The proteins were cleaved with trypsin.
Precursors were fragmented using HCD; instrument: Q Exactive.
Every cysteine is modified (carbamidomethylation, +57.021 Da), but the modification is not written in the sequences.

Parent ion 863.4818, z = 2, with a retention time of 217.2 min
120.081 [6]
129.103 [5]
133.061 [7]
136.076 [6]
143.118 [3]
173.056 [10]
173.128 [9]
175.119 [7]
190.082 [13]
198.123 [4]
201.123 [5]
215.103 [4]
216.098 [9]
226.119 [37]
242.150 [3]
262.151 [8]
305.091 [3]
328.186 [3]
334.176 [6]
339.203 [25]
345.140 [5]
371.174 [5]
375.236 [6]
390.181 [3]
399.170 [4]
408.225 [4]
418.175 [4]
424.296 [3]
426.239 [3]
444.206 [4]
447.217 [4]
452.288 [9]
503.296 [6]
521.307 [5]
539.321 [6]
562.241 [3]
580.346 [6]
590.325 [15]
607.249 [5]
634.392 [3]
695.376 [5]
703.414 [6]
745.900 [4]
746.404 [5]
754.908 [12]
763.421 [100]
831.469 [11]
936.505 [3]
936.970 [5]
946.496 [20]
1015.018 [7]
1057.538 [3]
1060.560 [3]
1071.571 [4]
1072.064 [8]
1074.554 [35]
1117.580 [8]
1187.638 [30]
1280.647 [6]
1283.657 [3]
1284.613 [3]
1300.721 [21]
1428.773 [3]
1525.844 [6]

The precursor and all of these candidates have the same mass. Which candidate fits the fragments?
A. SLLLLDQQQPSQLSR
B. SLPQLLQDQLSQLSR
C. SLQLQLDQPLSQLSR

Selected: B, SLPQLLQDQLSQLSR. For the b and y ions, the match counts are 10 for A, 17 for B and 9 for C.

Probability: 99%
Peak annotations: 175.119 y_1, 262.151 y_2, 375.236 y_3, 503.296 y_4, 590.325 y_5, 703.414 y_6, 831.469 y_7, 946.496 y_8, 1074.554 y_9, 1187.638 y_10, 1300.721 y_11, 1428.773 y_12, 1525.844 y_13, 763.421 y_13^2, 201.123 b_2, 426.239 b_4, 539.321 b_5, 1057.538 y_9-17, 754.908 y_13-17^2, 408.225 b_4-18, 521.307 b_5-18, 634.392 b_6-18, 173.128 a_2, 198.123 internal PQ-28, 216.098 internal SQ, 226.119 internal PQ, 242.150 internal QL, 339.203 internal LPQ, 444.206 internal DQLS, 452.288 internal LPQL, 580.346 internal PQLLQ, 695.376 internal PQLLQD